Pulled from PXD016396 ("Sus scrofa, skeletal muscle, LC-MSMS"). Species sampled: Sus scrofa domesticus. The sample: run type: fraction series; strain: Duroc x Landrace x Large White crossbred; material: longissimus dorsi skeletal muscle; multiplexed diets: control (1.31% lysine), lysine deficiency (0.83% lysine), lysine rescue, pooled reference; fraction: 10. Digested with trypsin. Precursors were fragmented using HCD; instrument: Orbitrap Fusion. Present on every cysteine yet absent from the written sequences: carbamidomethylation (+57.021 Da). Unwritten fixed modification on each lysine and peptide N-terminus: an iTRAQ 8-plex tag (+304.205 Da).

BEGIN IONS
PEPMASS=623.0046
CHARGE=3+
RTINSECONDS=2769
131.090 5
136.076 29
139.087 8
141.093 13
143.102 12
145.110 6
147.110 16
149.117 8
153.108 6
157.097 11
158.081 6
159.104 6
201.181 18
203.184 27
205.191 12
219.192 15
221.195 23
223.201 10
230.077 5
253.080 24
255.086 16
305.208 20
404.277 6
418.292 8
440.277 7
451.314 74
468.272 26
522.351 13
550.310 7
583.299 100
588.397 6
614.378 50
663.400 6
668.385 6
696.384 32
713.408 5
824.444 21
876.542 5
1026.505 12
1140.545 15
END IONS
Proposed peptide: YDLQSDNLYK
Reliability: possible
Other possibilities: YDLQSDNIYK, possible
Observed mass: 1865.992 Da
Annotation, assuming the first: 583.299: b2, 451.314: y1, 614.378: y2, 696.384: b3, 136.076: immonium Y, 468.272: b1, 824.444: b4, 1140.545: b7, 1026.505: b6, 440.277: a1, 668.385: a3, 230.077: int. DN